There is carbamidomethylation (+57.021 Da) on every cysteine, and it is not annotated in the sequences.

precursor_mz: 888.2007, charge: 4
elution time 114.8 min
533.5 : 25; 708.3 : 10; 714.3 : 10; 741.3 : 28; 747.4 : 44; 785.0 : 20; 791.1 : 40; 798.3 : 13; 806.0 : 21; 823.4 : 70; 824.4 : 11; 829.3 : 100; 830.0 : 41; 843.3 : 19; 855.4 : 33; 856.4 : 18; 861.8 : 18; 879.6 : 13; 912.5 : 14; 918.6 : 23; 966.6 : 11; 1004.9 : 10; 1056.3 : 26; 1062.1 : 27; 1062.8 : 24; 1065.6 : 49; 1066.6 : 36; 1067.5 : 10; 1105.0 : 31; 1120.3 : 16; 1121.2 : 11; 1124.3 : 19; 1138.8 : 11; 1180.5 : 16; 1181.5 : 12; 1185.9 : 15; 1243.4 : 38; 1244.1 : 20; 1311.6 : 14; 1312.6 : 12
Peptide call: HTTDYVDEIKKISPKGVDIVMDPLGGSDTAKGY
Match confidence: highly likely, 90%
Close rivals: n/a
Molecular formula: C156H249N39O53S; Calculated monoisotopic mass: 3548.7709 Da; Backbone bonds with an ion: 7 of 32; Protein match: Synaptic vesicle membrane protein VAT-1 homolog (VAT1, Q99536); Position in protein: 241-273; Taxon: Homo sapiens; Order taken from the database: H1-I19, P23-L24, S27-Y33
Peak annotations: y11++ = 533.5, b19+++ = 714.3, y7 = 741.3, b20+++ = 747.4, b21+++ = 791.1, y8 = 798.3, b22+++ = 829.3, y9 = 855.4, y9 iso1 = 856.4, b28+++ or b18-H2O++ = 1004.9, y11 = 1065.6, y11 iso1 = 1066.6, y31+++ or b31+++ = 1105.0, b20++ = 1120.3, y12 = 1180.5, y12 iso1 = 1181.5, b21++ = 1185.9, b22++ = 1243.4, y13 = 1311.6

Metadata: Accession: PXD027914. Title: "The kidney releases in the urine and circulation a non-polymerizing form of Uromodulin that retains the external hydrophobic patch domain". Origin (species): Homo sapiens. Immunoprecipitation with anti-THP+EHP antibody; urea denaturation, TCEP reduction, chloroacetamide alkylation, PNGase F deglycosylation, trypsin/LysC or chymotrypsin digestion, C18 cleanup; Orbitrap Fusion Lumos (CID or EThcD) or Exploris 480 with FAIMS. Experimental condition: method: Orbitrap Fusion Lumos, chymotrypsin digest, CID. The proteins had been digested by chymotrypsin. Ion dissociation was performed by CID. Fragment masses are of low resolution, good to about 0.5 m/z.